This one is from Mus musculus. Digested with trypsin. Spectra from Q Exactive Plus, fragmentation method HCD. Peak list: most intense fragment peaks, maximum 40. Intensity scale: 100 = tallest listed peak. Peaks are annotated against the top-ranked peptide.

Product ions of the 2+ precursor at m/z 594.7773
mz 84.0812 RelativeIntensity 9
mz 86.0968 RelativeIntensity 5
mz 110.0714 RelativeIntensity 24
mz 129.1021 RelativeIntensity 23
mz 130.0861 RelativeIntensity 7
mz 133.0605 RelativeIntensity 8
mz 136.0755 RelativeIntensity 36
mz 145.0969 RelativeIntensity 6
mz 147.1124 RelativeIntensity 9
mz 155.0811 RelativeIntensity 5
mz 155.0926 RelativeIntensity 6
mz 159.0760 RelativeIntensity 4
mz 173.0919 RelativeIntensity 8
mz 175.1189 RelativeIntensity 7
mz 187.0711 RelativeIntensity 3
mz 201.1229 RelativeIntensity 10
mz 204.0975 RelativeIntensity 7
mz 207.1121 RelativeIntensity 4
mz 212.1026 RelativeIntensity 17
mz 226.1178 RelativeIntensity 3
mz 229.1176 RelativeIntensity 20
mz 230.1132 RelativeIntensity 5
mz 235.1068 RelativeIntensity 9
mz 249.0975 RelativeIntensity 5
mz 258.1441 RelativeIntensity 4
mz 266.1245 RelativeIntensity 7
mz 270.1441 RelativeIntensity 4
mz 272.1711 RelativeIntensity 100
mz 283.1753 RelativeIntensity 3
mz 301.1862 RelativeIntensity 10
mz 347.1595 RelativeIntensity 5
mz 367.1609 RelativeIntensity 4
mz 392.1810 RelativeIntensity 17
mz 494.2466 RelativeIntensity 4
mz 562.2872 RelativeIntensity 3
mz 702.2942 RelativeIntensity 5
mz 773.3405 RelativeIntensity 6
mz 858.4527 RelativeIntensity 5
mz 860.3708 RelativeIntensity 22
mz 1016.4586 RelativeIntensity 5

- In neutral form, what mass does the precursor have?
  1187.540 Da, the result of (m/z minus 1.00728) times 2.

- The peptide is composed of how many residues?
  Residue count: 12.

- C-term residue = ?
  The residue is arginine (R).

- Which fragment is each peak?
  272.17: y2
860.37: y8
212.10: b3-H2O
173.09: b2
175.12: y1
145.10: a2
773.34: y7
230.11: b3
1016.46: y10
155.08: b2-H2O
258.14: int. TGV
159.08: int. TG
187.07: int. DA

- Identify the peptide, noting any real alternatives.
  ATGVSAEDADPR
Confidence: 99%

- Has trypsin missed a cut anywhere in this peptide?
  There are none.

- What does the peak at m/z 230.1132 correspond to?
  Assignment for m/z 230.1132: b3, i.e. the first 3 residues (ATG), charge 1+.